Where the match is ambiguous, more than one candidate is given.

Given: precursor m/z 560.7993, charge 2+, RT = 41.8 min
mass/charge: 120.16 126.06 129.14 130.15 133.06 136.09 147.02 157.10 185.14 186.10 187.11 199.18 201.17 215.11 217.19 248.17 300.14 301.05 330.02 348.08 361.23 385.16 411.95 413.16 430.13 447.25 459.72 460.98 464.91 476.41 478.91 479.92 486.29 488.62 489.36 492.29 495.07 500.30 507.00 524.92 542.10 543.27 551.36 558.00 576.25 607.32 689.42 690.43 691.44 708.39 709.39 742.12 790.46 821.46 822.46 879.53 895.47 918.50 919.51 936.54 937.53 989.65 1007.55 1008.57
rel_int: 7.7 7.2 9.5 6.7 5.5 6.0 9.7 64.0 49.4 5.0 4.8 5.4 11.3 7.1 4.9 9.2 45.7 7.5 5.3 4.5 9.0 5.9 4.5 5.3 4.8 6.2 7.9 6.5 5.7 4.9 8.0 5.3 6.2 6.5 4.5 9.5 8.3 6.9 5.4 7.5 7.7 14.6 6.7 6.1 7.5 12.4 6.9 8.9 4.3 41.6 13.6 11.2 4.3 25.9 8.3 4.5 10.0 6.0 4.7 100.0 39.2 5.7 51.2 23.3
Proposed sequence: LADLTDMLTK
Confidence: 0.99
Mods: none
Molecular formula: C48H85N11O17S
Calculated mass: 1119.5846 Da
Intensity explained: 67%
Bonds covered: 9 of 9
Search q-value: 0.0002
Organism: Ruminiclostridium cellulolyticum
Residues the ladder does not order: none
Assigned peaks:
| m/z | ion |
|---|---|
| 129.14 | y1-H2O+ |
| 147.02 | y1+ |
| 157.10 | a2+ |
| 185.14 | b2+ |
| 248.17 | y2+ |
| 300.14 | b3+ |
| 361.23 | y3+ |
| 385.16 | a4+ |
| 413.16 | b4+ |
| 486.29 | a5+ |
| 492.29 | y4+ |
| 607.32 | y5+ |
| 690.43 | y6-H2O+ |
| 708.39 | y6+ |
| 709.39 | y6+ isotope |
| 821.46 | y7+ |
| 822.46 | y7+ isotope |
| 918.50 | y8-H2O+ |
| 936.54 | y8+ |
| 937.53 | y8+ isotope |
| 1007.55 | y9+ |
| 1008.57 | y9+ isotope |

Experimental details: Sample conditions: organism: Ruminiclostridium cellulolyticum + Desulfovibrio vulgaris + Methanospirillum hungatei + Methanosaeta concilii; strain: H10 + Hildenborough + JF-1 + GP6; material: cells (quad-culture cell pellet); medium: modified VM medium with 10 g/L cellulose. Proteins were digested with trypsin. The instrument was LTQ Orbitrap Elite, and the fragmentation method was HCD. Fragment m/z values are accurate only to about 0.5.